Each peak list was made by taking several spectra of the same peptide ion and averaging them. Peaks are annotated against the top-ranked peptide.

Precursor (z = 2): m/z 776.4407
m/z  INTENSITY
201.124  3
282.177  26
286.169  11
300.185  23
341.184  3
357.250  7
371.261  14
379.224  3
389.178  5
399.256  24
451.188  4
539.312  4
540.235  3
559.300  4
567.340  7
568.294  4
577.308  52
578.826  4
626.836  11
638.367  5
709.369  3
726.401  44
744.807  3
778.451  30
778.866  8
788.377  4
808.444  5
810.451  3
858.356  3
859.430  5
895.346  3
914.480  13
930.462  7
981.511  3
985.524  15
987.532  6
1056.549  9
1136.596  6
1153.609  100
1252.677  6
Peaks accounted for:
  357.25 y3
  726.40 y7
  914.48 y9
  985.52 y10
  1056.55 y11
  1153.61 y12
  577.31 y12^2
  1252.68 y13
  626.84 y13^2
  201.12 b2
  300.19 b3
  399.26 b4
  567.34 b6
  638.37 b7
  709.37 y7-17
  810.45 y8-17
  1136.60 y12-17
  568.29 y12-18^2
  282.18 b3-18
  808.44 b9-18
  371.26 a4
  286.17 internal SVV
Best hit: ISVVPAASTPGNTPLK
Probability: 0.99
Mods: none
Elemental formula: C69H118N18O22
Monoisotopic mass: 1550.8668 Da
Explained intensity: 79%
Bond coverage: 8 of 15
Order not fixed by the main ion series: I1-S2, S8-T9, P10-T13, P14-K16

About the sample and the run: The sample derives from Zea mays. Peptides were fragmented with CID.